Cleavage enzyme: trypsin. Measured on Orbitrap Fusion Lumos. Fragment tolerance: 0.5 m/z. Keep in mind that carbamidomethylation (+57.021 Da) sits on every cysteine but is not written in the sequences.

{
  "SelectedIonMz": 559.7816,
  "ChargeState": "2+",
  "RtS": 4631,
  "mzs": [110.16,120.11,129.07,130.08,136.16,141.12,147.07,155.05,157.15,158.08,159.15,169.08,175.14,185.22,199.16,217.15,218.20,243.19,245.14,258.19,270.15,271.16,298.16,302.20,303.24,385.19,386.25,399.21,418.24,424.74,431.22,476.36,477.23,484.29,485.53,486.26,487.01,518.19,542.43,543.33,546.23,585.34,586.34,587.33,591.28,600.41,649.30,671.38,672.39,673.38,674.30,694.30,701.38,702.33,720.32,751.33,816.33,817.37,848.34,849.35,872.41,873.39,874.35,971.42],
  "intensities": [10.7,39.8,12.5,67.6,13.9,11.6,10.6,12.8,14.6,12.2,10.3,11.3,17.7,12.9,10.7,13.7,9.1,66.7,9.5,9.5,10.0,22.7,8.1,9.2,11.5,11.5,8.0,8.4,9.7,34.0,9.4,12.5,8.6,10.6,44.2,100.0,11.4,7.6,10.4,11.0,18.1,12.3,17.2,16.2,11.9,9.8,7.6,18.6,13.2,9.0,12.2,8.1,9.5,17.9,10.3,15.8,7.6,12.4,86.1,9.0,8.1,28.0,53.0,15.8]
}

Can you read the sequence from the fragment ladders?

A precursor at m/z 559.7816 with charge 2+ means a neutral mass of 1117.549 Da.

Take water plus a proton (19.018) as the start and read the y series from the C-terminus:
y1 147.07: +128.05 = K/Q
y ion 303.24: +156.17 = a gap that fits R, or G + V (order open)
y ion 418.24: +115.00 = D
y ion 694.30: +276.06 = a gap that fits E + F, or E + M(+15.99), or L/I + Y (order open)
y ion 751.33: +57.03 = G
y ion 848.34: +97.01 = P
From: last y ion; to: whole peptide (MH+); difference: 270.22 = a gap that fits N + R (order open)

For the b series, read from the N-terminus and start from a proton (1.007):
b ion 158.08: +157.07 = residues left unassigned
b ion 271.16: +113.08 = L/I
b ion 701.38: +430.22 = residues left unassigned
b ion 816.33: +114.95 = D
b ion 873.39: +57.06 = G
Final b -> MH+ less water: 227.16 = a gap that fits A + R, or K/Q + V, or L/I + N (order open)

Joining the ladders at b 873.39 and y 147.07: 99.10 = V

Sequence with mass gaps: (157.07 Da)LPG(276.06 Da)DGV(K/Q). L stands for leucine or isoleucine, which have the same mass.

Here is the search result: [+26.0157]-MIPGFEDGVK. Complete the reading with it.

157.07 Da is [+26.0157]-M, whose residues add up to 157.056.
276.06 Da is FE, whose residues add up to 276.111.
Peptide mass: 1117.548 Da (calculated).

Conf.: 85%
Marked peaks:
120.11  imm F
129.07  y1-H2O+
130.08  a1+
147.07  y1+
158.08  b1+
243.19  a2+
271.16  b2+
303.24  y3+
418.24  y4+
424.74  y8++
694.30  y6+
701.38  b6+
751.33  y7+
816.33  b7+
848.34  y8+
849.35  y8+ iso1
873.39  b8+